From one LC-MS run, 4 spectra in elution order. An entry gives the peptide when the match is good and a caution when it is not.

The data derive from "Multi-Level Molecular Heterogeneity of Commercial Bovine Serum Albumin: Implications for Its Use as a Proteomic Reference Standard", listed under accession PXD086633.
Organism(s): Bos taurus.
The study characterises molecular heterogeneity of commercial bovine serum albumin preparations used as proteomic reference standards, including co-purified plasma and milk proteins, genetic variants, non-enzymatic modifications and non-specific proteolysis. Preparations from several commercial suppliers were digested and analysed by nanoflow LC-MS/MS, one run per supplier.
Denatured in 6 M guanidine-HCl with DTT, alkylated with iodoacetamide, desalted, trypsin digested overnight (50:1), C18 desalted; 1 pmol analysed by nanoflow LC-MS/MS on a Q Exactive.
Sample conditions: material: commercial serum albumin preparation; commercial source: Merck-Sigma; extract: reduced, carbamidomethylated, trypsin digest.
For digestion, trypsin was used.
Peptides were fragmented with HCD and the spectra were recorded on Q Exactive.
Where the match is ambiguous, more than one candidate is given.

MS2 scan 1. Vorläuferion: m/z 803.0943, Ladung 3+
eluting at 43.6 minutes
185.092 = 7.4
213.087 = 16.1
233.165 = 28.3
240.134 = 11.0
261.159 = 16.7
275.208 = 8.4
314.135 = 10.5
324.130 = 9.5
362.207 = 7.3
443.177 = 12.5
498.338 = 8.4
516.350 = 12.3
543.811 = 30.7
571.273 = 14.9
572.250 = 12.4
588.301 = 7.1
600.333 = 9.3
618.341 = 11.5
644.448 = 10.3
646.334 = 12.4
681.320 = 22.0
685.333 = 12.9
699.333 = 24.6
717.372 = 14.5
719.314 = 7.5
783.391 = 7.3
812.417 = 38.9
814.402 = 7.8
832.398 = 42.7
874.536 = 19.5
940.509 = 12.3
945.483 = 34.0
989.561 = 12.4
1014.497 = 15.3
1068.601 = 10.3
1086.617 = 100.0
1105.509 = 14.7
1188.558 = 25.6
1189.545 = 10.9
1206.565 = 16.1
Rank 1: no confident match
Part of the spectrum fits: LFTFHADIC(cam)TLPDTEKQIKK (3+), giving b2 261.159, y2 275.208, b3 362.207, y4 516.350, y5 644.448, b5 646.334, b6 717.372, b7 832.398, y7 874.536, b8 945.483, y8 989.561, y9 1086.617, b9 1105.509, b10 1206.565

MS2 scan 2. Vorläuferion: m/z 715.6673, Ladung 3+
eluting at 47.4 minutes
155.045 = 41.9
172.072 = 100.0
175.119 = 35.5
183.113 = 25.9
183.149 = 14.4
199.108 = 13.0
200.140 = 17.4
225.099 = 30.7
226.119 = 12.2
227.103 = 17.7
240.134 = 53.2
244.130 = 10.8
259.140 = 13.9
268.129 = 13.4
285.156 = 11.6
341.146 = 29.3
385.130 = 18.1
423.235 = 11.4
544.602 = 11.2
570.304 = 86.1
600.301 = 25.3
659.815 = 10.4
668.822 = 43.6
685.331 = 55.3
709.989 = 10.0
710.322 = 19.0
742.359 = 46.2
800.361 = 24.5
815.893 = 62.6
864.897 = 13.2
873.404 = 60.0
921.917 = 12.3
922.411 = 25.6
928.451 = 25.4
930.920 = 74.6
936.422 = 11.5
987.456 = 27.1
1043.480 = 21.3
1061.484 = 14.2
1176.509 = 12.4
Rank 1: GNLDDFFHRDKDDFFTR
Chance of being right: 99%
Theoretical neutral mass: 2143.9712 Da
Mass error: +4.1 ppm
Intensity explained: 74%
Cleavages seen: 13 of 16
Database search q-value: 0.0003
From protein: Fibrinogen alpha chain (FGA, P02672)
Organism: Bos taurus
Order not shown by the fragments: G1-N2, H8-R9, F15-T16
Peak labels:
  155.045 b2-NH3
  172.072 b2
  175.119 y1
  244.130 internal DK
  259.140 y2-NH3
  268.129 b3-NH3
  285.156 b3
  423.235 y3
  570.304 y4
  659.815 y10-H2O²⁺
  668.822 y10²⁺
  685.331 y5
  709.989 prec-NH3³⁺
  710.322 prec-NH3³⁺ M+1
  742.359 y11²⁺
  800.361 y6
  815.893 y12²⁺
  864.897 y13-NH3²⁺
  873.404 y13²⁺
  921.917 y14-H2O²⁺
  922.411 y14-NH3²⁺
  928.451 y7
  930.920 y14²⁺
  987.456 y15²⁺
  1043.480 y8

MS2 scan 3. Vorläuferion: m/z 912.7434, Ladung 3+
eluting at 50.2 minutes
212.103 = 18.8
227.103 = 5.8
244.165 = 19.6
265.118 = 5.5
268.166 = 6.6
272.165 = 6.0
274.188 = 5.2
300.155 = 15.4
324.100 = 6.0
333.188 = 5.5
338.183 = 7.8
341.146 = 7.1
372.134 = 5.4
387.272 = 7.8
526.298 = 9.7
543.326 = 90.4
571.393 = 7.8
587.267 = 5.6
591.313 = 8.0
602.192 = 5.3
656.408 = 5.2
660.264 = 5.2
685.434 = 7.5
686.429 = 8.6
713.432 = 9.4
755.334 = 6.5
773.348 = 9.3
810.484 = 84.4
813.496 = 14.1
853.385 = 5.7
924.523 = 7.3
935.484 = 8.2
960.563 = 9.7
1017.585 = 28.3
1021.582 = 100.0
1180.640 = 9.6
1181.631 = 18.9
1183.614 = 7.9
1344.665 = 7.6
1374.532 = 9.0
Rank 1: WDGETAIC(cam)DDGATYC(cam)PNPGIPLGTR
Chance of being right: 90%
Theoretical neutral mass: 2735.1956 Da
Mass error: +4.7 ppm
Intensity explained: 66%
Cleavages seen: 11 of 24
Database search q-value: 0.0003
From protein: Complement factor B (CFB, P81187)
Organism: Bos taurus
Order not shown by the fragments: W1-A6, C8-T13, P21-L22, G23-R25
Peak labels:
  212.103 internal PN
  265.118 internal TY
  268.166 internal PGI
  272.165 y5²⁺
  324.100 internal YC(cam)
  333.188 y3
  372.134 internal C(cam)PN
  526.298 y5-NH3
  543.326 y5
  591.313 y11²⁺
  656.408 y6
  660.264 b6
  713.432 y7
  755.334 b7-H2O
  773.348 b7
  810.484 y8
  924.523 y9
  1021.582 y10
  1344.665 y12
  1374.532 b13-H2O

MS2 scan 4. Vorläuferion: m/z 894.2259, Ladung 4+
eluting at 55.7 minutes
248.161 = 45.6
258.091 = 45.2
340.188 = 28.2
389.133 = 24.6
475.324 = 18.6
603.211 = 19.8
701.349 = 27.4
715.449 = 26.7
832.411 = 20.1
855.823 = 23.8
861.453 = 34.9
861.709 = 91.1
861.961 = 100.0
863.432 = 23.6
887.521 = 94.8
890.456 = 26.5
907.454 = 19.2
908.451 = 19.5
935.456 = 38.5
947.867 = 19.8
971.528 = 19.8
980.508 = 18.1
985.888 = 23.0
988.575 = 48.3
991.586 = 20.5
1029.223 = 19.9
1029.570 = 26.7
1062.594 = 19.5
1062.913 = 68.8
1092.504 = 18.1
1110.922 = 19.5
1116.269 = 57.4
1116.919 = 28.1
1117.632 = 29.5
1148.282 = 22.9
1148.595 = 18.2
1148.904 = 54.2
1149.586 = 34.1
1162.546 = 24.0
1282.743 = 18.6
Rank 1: MPC(cam)TEDYLSLILNRLC(cam)VLHEKTPVSEKVTK
Chance of being right: 90%
Theoretical neutral mass: 3572.8405 Da
Mass error: +9.5 ppm
Intensity explained: 27%
Cleavages seen: 8 of 29
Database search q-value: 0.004
From protein: Albumin (ALB, P02769)
Organism: Bos taurus
Order not shown by the fragments: P2-C3, T4-E5, D6-L8, S9-K21, P23-E26, K27-V28, T29-K30
Peak labels:
  248.161 y2
  389.133 b3
  475.324 y4
  603.211 internal PC(cam)TED
  887.521 y8
  985.888 y25³⁺
  988.575 y9
  1062.594 y27³⁺
  1117.632 y19-NH3²⁺
  1148.282 y29³⁺
  1282.743 y22²⁺